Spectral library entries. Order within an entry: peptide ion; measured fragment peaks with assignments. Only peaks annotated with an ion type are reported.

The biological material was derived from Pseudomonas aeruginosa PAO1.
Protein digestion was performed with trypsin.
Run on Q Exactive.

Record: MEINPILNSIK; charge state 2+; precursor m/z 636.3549
183.1124: 10 internal SI-18 / 183.1484: 11 internal PI-28 / 200.1381: 15 internal IN-28 / 201.1223: 3 internal SI
211.1432: 9 internal PI / 212.1035: 2 internal NP / 215.1387: 8 internal EI-28 / 228.1334: 15 internal IN
233.0946: 62 a2 / 243.1335: 2 internal EI / 260.1962: 3 y2 / 261.0895: 100 b2
297.1544: 2 internal LNS-18 / 315.1666: 3 internal LNS / 324.2256: 3 internal PIL / 325.1858: 12 internal INP
339.1678: 3 internal EIN-18 / 347.2260: 9 y3 / 357.1729: 3 internal EIN / 374.1740: 10 b3
392.7488: 16 y7(2+) / 438.2721: 11 internal INPI / 461.2687: 15 y4 / 525.3015: 8 internal PILNS
574.3539: 20 y5 / 784.4915: 67 y7 / 898.5334: 28 y8 / 1011.6133: 19 y9
Probability: 0.99

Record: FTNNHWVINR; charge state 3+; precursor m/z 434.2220
158.0923: 6 y1-17 / 159.0911: 40 W immonium / 175.1185: 62 y1 / 216.0976: 8 internal TN
221.1281: 28 a2 / 229.0932: 3 internal NN / 252.1076: 7 internal NH / 272.1352: 6 y2-17
289.1605: 15 y2 / 366.1516: 5 internal NNH / 385.2183: 4 y3-17 / 402.2478: 42 y3
412.7291: 19 y6(2+) / 467.1985: 6 internal TNNH / 469.7500: 5 y7(2+) / 484.2812: 5 y4-17
501.3129: 75 y4 / 518.2591: 17 y8-17(2+) / 568.7847: 6 y9-17(2+) / 577.2992: 23 y9(2+)
687.3922: 100 y5 / 824.4480: 18 y6 / 938.4952: 11 y7
Probability: 0.99

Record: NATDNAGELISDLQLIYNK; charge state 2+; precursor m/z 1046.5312
158.0921: 25 a2 / 169.0603: 4 b2-17 / 186.0869: 38 b2 / 217.0812: 4 internal TD
230.0763: 10 internal DN / 242.1487: 11 internal LQ / 244.1284: 10 y2-17 / 261.1549: 46 y2
269.1238: 8 b3-18 / 270.1075: 4 b3-17 / 278.1123: 11 internal YN / 287.1331: 14 b3
300.1544: 7 internal GEL / 301.1121: 11 internal DNA / 313.1129: 7 internal TDN-18 / 316.1501: 7 internal ISD
331.1247: 18 internal TDN / 355.2341: 11 internal LQL / 357.1769: 8 internal DLQ / 372.1493: 7 internal NAGE
384.1494: 19 b4-18 / 385.1357: 4 b4-17 / 402.1610: 26 b4 / 407.1930: 8 y3-17
424.2180: 100 y3 / 429.2328: 9 internal LISD / 444.2074: 10 internal SDLQ / 470.2595: 6 internal DLQL
499.1775: 21 b5-17 / 516.2028: 9 b5 / 537.3017: 45 y4 / 569.2325: 7 b6-18
570.2133: 44 b6-17 / 587.2389: 30 b6 / 627.2389: 8 b7-17 / 650.3859: 40 y5
755.3006: 9 b8-18 / 756.2800: 20 b8-17 / 761.4160: 8 y6-17 / 773.3026: 9 b8
778.4441: 15 y6 / 869.3582: 16 b9-17 / 886.3965: 11 b9 / 891.5256: 22 y7
999.4630: 7 b10 / 1006.5524: 19 y8 / 1076.5637: 13 y9-17 / 1093.5876: 80 y9
1206.6697: 53 y10 / 1319.7483: 43 y11 / 1448.8033: 13 y12 / 1488.7898: 8 y13-17
1505.8187: 60 y13 / 1576.8618: 22 y14 / 1805.9235: 9 y16
Probability: 0.99

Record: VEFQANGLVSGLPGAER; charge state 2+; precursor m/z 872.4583
175.1188: 12 y1 / 201.1226: 11 a2 / 229.1176: 40 b2 / 276.1332: 26 internal FQ
476.2131: 8 internal EFQA / 529.2731: 100 y5 / 699.3808: 15 y7 / 729.3257: 11 b7-17
786.4111: 85 y8 / 885.4802: 71 y9 / 998.5570: 13 y10 / 1055.5785: 39 y11
1169.6194: 44 y12 / 1240.6626: 38 y13
Probability: 0.99

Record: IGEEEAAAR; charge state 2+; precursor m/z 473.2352
171.1128: 9 b2 / 175.1194: 13 y1 / 246.1569: 11 y2 / 388.2313: 13 y4
517.2750: 29 y5 / 628.3120: 13 y6-18 / 646.3129: 44 y6 / 775.3581: 23 y7
832.3772: 100 y8
Probability: 0.99